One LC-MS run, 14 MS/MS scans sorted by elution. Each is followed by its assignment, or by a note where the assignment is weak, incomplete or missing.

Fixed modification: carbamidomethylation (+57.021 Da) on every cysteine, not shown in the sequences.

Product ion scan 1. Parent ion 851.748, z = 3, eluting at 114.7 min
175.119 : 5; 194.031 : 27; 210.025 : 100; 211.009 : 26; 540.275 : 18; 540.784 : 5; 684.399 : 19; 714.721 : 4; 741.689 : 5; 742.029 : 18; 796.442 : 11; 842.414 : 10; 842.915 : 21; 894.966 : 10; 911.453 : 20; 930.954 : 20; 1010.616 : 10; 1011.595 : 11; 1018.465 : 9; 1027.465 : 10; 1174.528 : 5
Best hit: YFAHHAALPAVAQFGDEGAANHTR isolated at M+2, probability 60%; alternatively other, probability 40%
Ions assigned: y1 (175.119); y10 (1027.465); y11 (1174.528); b8 (911.453); b10(2+) (540.275)

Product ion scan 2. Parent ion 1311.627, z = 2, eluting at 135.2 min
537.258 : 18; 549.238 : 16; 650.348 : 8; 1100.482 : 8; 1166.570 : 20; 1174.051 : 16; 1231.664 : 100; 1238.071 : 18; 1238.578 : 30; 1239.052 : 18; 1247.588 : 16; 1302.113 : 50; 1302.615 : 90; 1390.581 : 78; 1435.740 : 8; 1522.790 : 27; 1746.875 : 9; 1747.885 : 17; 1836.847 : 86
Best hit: SSDKMYYSHSGFPGGIKEINFEK isolated at M+1, probability 90%
Modifications: none
Formula: C118H173N29O37S
Intensity explained: 77%
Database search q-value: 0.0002
From protein: Large ribosomal subunit protein uL13 (rplM, Q88N97)
Ions assigned: y4 (537.258); y5 (650.348); y11 (1231.664); y13 (1435.740); y14 (1522.790); y16 (1746.875); y20(2+) (1166.570); b5 (549.238); b12 (1390.581); b22(2+) (1238.071); precursor-H2O(2+) (1302.113); precursor-NH3(2+) (1302.615); b22(2+) isotope (1238.578); y16 isotope (1747.885)

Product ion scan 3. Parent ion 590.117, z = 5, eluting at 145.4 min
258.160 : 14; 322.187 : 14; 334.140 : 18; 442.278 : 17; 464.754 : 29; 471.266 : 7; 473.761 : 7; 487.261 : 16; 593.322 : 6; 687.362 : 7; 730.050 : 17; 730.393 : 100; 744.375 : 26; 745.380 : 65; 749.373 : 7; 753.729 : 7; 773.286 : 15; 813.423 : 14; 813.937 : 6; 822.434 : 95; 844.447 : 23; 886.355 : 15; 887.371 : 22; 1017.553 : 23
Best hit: IAHPLAGANTAWVPSPTAATLHALHYHK isolated at M+1, probability 60%; alternatively other, probability 40%
Ions assigned: y13(2+) (730.393); y13(3+) (487.261); y15(2+) (822.434); b3 (322.187); b10(2+) (473.761); b11 (1017.553); y15-H2O(2+) (813.423); y15-NH3(2+) (813.937); b10-H2O(2+) (464.754); b12-H2O(2+) (593.322)

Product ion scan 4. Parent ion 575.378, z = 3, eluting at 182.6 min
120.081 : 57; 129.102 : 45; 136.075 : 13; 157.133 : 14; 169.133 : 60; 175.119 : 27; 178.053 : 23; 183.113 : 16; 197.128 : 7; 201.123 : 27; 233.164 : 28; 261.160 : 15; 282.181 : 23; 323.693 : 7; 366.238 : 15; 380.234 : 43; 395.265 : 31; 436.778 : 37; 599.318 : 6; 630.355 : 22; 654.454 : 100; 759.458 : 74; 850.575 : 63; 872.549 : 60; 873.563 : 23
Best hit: ALHRPALLPVPALLLK isolated at M+2, probability 90%
Modifications: none
Formula: C83H144N22O17
Intensity explained: 67%
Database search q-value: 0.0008
From protein: Conserved protein with NAD(P)-binding Rossmann-fold domain (yfcH, Q88PV5)
Ions assigned: y6 (654.454); y8 (850.575); b6(2+) (323.693); b7 (759.458); b7(2+) (380.234); b8 (872.549); b8(2+) (436.778); y1-H2O (129.102); a2 (157.133); int PV-CO (169.133); int PV (197.128); int PAL (282.181); int PALL (395.265)

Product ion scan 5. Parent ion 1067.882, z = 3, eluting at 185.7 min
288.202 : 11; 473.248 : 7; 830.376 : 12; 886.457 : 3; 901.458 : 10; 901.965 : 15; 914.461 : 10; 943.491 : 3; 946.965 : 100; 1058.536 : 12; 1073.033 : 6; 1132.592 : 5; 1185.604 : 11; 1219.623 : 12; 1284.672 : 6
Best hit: RHTSFSAVFVSPEIDDKVEIEINPSDLR isolated at M+1, probability 90%
Modifications: none
Formula: C141H222N38O47
Intensity explained: 26%
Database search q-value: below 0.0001
From protein: Peptide chain release factor 2 (prfB, A0A140FW22)
Ions assigned: y2 (288.202); y8 (943.491); y10 (1185.604); y11 (1284.672); b8 (886.457); b10 (1132.592); b11 (1219.623); b19(2+) (1073.033)

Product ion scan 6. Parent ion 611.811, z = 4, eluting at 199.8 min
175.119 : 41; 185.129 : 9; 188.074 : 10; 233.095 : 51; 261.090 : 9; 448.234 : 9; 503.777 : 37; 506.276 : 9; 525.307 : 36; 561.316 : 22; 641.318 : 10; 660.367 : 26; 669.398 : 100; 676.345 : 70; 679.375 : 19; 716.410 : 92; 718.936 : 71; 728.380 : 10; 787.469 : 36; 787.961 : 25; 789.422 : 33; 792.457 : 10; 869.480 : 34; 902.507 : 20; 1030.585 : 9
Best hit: MEGVFDVQRDHVQLLDLAMAR isolated at M+1, probability 90%
Modifications: none
Formula: C105H171N31O32S2
Intensity explained: 34%
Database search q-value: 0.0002
From protein: Ribosomal RNA large subunit methyltransferase K/L (rlmL, Q88L39)
Ions assigned: y1 (175.119); y4 (448.234); y5 (561.316); y6 (676.345); y7 (789.422); y8 (902.507); y9 (1030.585); y19(3+) (728.380); b2 (261.090); a2 (233.095)

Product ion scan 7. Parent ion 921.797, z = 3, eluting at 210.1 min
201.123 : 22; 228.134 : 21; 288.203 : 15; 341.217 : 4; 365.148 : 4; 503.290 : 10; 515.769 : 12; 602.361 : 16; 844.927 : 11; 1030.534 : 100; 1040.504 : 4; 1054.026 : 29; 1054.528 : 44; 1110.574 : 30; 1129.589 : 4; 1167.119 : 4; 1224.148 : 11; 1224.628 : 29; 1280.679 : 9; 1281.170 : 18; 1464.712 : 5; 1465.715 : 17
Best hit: NSYIQQSSDIQAAGGLVPMVIEQSAR isolated at M+1, probability 60%; alternatively other, probability 40%
Ions assigned: y9 (1030.534); y9(2+) (515.769); y10 (1129.589); y24(2+) (1281.170); b3 (365.148); int GGL (228.134)

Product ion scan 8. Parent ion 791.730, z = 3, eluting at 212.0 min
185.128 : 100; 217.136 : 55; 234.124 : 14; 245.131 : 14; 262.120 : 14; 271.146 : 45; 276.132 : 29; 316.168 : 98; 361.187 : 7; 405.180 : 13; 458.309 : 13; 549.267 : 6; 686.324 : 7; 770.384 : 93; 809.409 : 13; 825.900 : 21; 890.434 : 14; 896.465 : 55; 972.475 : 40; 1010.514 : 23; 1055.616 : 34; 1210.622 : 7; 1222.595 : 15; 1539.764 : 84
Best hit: IAMIFQEPMTSLNPLHCIEK isolated at M+1, probability 90%
Modifications: only the fixed ones
Formula: C105H170N26O30S3
Intensity explained: 78%
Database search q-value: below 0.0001
From protein: ABC-type dipeptide transporter (yejF, Q88FE7)
Ions assigned: y4 (549.267); y5 (686.324); y7 (896.465); y8 (1010.514); y10 (1210.622); y13 (1539.764); y13(2+) (770.384); y16(2+) (972.475); b2 (185.128); b3 (316.168); y14-H2O(2+) (825.900); int MI-CO (217.136); int MI (245.131); int FQ (276.132)

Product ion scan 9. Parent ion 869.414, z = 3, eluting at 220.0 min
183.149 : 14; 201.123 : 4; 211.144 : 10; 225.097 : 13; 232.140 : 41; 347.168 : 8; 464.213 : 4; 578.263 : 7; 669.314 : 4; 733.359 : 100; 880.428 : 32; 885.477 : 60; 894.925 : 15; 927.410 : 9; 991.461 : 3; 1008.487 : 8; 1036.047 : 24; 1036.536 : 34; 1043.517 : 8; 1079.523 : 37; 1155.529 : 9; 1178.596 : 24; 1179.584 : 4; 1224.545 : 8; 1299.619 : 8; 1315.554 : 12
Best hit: TPEQASQQGLDCIVAQFPFAAN[+0.9840]GR, probability 90%
Modifications: deamidation on N22
Formula: C112H172N32O38S
Intensity explained: 57%
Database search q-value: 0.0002
Ions assigned: y2 (232.140); y3 (347.168); y7 (733.359); y8 (880.428); y9 (1008.487); y10 (1079.523); y11 (1178.596); b9 (927.410); b11 (1155.529); b12 (1315.554); y9-NH3 (991.461)

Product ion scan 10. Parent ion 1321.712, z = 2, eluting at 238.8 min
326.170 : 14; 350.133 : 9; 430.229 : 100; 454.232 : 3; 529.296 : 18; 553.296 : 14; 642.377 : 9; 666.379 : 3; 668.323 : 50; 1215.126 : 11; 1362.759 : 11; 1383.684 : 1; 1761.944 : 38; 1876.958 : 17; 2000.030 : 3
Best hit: IVPLDQVDPQSSPYFSLIIVPGEK isolated at M+1, probability 90%
Modifications: none
Formula: C123H193N27O37
Intensity explained: 95%
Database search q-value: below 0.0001
From protein: Precorrin-2 C(20)-methyltransferase (cobI, Q88DJ8)
Ions assigned: y4 (430.229); y5 (529.296); y6 (642.377); y12 (1362.759); y16 (1761.944); y17 (1876.958); y22(2+) (1215.126); b6 (666.379); b18 (2000.030); int PLD (326.170); int PLDQV (553.296); int PLDQVD (668.323)

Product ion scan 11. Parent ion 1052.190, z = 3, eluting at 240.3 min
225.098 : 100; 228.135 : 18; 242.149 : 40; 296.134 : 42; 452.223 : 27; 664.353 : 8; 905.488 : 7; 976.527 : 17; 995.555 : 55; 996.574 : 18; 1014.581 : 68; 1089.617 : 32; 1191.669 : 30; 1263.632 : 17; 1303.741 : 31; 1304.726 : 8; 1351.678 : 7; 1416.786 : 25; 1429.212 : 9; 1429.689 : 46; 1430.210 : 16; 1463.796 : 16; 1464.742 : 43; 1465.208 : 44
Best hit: SHAGVASCMFEALAKESINIQMISTSEIK isolated at M+2, probability 60%; alternatively other, probability 40%
Ions assigned: y6 (664.353); y13 (1463.796); y26(2+) (1429.212); y27(2+) (1464.742); b2 (225.098); b3 (296.134); b5 (452.223); y22-NH3(2+) (1263.632); int AGV (228.135)

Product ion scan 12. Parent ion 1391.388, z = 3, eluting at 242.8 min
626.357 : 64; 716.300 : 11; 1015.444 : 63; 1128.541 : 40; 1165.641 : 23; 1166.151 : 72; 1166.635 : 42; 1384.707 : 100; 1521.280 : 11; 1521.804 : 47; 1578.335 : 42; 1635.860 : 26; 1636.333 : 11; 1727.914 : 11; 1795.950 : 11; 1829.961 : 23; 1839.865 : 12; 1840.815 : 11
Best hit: ATSDHGFAIDLPWELADGKLHVIEVTN[+0.9840]DLGQSLPGSPIR isolated at M+2, probability 40%; alternatively ATSDHGFAIDLPWELADGKLHVIEVTNDLGQ[+0.9840]SLPGSPIR isolated at M+2, probability 15%; alternatively ATSDHGFAIDLPWELADGKLHVIEVTNDLGQSLPGSPIR isolated at M+3, probability 10%; alternatively other, probability 35%
The extra dalton could be deamidation or an isotope peak.
Ions assigned (top candidate): y6 (626.357); y22(2+) (1166.151); y28(2+) (1521.804); y29(2+) (1578.335); y30(2+) (1635.860); y32(2+) (1727.914); y34(2+) (1829.961); b7 (716.300); b10 (1015.444); b11 (1128.541); b17 (1839.865); precursor-H2O(3+) (1384.707)

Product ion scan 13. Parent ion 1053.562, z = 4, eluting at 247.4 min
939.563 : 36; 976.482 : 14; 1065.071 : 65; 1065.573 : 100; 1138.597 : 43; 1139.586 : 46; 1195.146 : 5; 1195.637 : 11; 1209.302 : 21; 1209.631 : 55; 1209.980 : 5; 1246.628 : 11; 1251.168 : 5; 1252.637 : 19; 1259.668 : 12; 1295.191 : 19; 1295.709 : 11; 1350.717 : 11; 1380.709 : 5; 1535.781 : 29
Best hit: RFINSTEQYLQLQAQLFPLLAAQPAQHLGLCFHSLR isolated at M+2, probability 55%; alternatively other, probability 45%
Ions assigned: y13 (1535.781); y19(2+) (1065.071); y20(2+) (1138.597); y21(2+) (1195.146); b8 (976.482); b10 (1252.637); y19(2+) isotope (1065.573); y21(2+) isotope (1195.637)

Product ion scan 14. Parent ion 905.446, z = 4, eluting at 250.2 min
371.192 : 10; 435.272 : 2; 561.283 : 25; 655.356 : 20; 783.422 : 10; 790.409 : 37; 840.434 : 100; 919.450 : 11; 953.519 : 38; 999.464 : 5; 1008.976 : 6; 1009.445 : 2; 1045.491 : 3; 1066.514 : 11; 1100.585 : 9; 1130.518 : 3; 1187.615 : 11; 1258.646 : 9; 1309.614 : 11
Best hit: LEQWDTPYNLYHEPQTPFVASFIGQGYFIR isolated at M+2, probability 85%; alternatively other, probability 15%
Modifications: none
Formula: C172H238N40O47
Intensity explained: 67%
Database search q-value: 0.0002
From protein: ABC transporter, ATP-binding protein (PP_1078, Q88NX5)
Ions assigned: y3 (435.272); y5 (655.356); y6 (783.422); y7 (840.434); y8 (953.519); y9 (1100.585); y10 (1187.615); y11 (1258.646); b3 (371.192); b18(2+) (1130.518); b16-H2O(2+) (999.464)

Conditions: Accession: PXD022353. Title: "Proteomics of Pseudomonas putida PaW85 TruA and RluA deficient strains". Sampled organism(s): Pseudomonas putida KT2440. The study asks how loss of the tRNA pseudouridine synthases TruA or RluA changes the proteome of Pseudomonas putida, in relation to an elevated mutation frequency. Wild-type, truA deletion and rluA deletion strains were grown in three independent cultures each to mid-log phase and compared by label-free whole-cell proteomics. Sample conditions: strain: PaW85 (KT2440 isogenic); material: whole cells; genotype: truA deletion; medium: M9 glucose + casamino acids; time: mid-log phase. Proteolytic enzyme: trypsin. For these measurements the instrument was LTQ Orbitrap XL.